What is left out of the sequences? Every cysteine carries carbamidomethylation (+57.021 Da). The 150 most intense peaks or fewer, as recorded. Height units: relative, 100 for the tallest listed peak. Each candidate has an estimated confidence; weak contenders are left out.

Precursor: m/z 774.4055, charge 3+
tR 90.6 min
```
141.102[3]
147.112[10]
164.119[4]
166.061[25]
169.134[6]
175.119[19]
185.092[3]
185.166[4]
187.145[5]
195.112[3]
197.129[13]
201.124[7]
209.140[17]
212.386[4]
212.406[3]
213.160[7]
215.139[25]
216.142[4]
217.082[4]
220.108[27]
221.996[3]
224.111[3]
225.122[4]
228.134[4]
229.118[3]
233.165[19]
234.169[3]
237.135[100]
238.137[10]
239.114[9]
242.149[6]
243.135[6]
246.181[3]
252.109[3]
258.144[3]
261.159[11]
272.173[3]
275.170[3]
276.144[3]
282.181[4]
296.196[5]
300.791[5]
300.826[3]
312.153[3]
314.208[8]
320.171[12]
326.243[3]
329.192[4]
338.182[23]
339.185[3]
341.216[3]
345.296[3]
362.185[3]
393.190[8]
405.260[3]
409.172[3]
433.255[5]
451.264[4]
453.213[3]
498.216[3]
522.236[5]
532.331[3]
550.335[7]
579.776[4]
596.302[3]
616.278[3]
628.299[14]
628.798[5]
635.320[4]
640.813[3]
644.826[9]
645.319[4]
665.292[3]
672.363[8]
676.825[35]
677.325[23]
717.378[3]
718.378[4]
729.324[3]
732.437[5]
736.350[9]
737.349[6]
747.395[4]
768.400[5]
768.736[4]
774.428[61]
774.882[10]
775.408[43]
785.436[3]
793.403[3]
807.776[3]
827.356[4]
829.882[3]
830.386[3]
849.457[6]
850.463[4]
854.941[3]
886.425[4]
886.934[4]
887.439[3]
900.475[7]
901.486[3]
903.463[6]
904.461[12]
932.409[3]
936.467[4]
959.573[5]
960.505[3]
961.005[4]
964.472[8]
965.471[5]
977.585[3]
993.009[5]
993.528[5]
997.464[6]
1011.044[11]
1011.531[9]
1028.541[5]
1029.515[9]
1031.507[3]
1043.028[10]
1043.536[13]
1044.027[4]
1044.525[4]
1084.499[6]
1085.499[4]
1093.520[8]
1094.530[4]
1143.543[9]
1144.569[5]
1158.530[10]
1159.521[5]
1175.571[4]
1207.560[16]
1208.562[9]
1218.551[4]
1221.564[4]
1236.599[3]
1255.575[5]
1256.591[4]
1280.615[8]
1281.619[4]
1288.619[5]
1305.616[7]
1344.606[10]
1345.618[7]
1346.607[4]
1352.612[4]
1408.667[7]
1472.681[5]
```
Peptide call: VHTIVISVQHNEDITLEAM[Oxidation]R
Estimated confidence: 99%
Modified residues: oxidation on M19 | Theoretical neutral mass: 2320.1845 Da | Bond coverage: 16 of 19 | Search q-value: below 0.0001 | From protein: S-adenosylmethionine synthase isoform type-1 (Mat1a, P13444) | Location: 201-220 | Order taken from the database: V1-H2, S7-V8, A18-M19
Annotated peaks: 175.119 -> y1 | 209.140 -> a2 | 237.135 -> b2 | 238.137 -> b2 M+1 | 296.196 -> int. TIV-H2O | 314.208 -> int. TIV | 320.171 -> b3-H2O | 326.243 -> int. IVI | 329.192 -> y3-CH4SO | 338.182 -> b3 | 339.185 -> b3 M+1 | 393.190 -> y3 | 433.255 -> b4-H2O | 451.264 -> b4 | 522.236 -> y4 | 532.331 -> b5-H2O | 550.335 -> b5 | 635.320 -> y5 | 672.363 -> y6-CH4SO | 732.437 -> b7-H2O | 736.350 -> y6 | 737.349 -> y6 M+1 | 768.400 -> precursor-H2O+++ | 768.736 -> precursor-H2O+++ M+1 | 829.882 -> y14++ | 830.386 -> y14++ M+1 | 849.457 -> y7 | 850.463 -> y7 M+1 | 886.425 -> y15++ | 886.934 -> y15++ M+1 | 887.439 -> y15++ M+2 | 900.475 -> b16++ | 959.573 -> b9-H2O | 964.472 -> y8 | 965.471 -> y8 M+1 | 977.585 -> b9 | 1029.515 -> y9-CH4SO | 1043.028 -> y18++ | 1043.536 -> y18++ M+1 | 1093.520 -> y9 | 1094.530 -> y9 M+1 | 1207.560 -> y10 | 1208.562 -> y10 M+1 | 1280.615 -> y11-CH4SO | 1281.619 -> y11-CH4SO M+1 | 1344.606 -> y11 | 1345.618 -> y11 M+1 | 1472.681 -> y12

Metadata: In terms of species, the sample is from Rattus norvegicus. Sample details: strain: Sprague-Dawley; material: liver; treatment: disulfiram; dose: 100 mg/kg body weight; medium: standard diet; time: 12 weeks. Protease used: trypsin. Peptides were fragmented with HCD and the spectra were recorded on Q Exactive.